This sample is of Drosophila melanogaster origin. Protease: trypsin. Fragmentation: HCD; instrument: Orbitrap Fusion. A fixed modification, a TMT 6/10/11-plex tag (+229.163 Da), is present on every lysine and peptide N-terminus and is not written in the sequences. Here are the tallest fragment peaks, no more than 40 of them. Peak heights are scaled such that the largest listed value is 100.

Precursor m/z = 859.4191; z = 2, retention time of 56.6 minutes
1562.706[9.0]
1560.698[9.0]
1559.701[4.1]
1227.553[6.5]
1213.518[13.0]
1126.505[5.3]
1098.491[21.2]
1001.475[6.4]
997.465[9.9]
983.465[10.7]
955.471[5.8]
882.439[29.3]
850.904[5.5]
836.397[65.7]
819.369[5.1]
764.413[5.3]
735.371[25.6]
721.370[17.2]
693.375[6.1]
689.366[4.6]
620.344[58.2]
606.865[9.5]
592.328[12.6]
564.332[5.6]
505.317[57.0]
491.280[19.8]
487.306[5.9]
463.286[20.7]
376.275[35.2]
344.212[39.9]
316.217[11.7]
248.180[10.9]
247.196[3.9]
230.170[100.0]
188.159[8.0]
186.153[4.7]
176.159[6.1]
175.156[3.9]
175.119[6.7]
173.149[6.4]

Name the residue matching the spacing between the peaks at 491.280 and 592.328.
Here the gap is 101.048, a match for threonine (T) with its residue mass of 101.048.

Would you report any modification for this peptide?
None to report.

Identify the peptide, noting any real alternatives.
  NFTEDFDDEK - very high, 99%

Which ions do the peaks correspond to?
| m/z | ion |
|---|---|
| 230.170 | whole tag |
| 316.217 | a1 |
| 344.212 | b1 |
| 376.275 | y1 |
| 463.286 | a2 |
| 487.306 | y2-H2O |
| 491.280 | b2 |
| 505.317 | y2 |
| 564.332 | a3 |
| 592.328 | b3 |
| 620.344 | y3 |
| 693.375 | a4 |
| 721.370 | b4 |
| 735.371 | y4 |
| 819.369 | b5-NH3 |
| 836.397 | b5 |
| 850.904 | precursor-NH3(2+) |
| 882.439 | y5 |
| 955.471 | a6 |
| 983.465 | b6 |
| 997.465 | y6 |
| 1098.491 | b7 |
| 1126.505 | y7 |
| 1213.518 | b8 |
| 1227.553 | y8 |